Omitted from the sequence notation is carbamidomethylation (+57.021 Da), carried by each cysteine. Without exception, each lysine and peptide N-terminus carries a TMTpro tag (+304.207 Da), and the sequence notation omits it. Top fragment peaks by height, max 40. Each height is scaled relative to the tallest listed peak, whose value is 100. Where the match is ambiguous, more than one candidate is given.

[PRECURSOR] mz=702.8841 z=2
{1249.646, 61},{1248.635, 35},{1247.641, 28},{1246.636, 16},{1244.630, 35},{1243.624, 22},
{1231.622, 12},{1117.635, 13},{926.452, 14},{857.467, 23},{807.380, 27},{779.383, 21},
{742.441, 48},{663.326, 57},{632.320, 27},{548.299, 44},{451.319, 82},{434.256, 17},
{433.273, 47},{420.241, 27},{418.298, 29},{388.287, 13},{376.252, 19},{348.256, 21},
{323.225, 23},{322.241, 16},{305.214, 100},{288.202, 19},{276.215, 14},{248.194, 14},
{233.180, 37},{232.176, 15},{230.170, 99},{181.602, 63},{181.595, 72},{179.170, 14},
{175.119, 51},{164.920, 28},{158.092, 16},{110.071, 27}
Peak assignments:
tag ion 305.214
b1 433.273
y1 451.319
b2 548.299
b3 663.326
y4 742.441
a5 779.383
b5 807.380
y5 857.467
Suggested sequence: QDDGSFK, 0.99
PTMs: only the fixed ones
Formula: C49[13C]14H99N11[15N]4O20
Theoretical neutral mass: 1403.7542 Da
Matched intensity: 33%
Measured neutral mass: 1403.754 Da
Order not fixed by the main ion series: G4-S5

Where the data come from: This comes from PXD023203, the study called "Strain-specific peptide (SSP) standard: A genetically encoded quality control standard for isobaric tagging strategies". Origin (species): Mus musculus. Conditions of this sample: material: liver; mixed channels: liver from 8 mouse strains (129S1/SvImJ, A/J, C57BL/6J, CAST/EiJ, NOD/ShiLtJ, NZO/HlLtJ, PWK/PhJ, WSB/EiJ). Enzyme used for proteolysis: trypsin. Fragment spectra were generated by HCD and measured on Orbitrap Eclipse.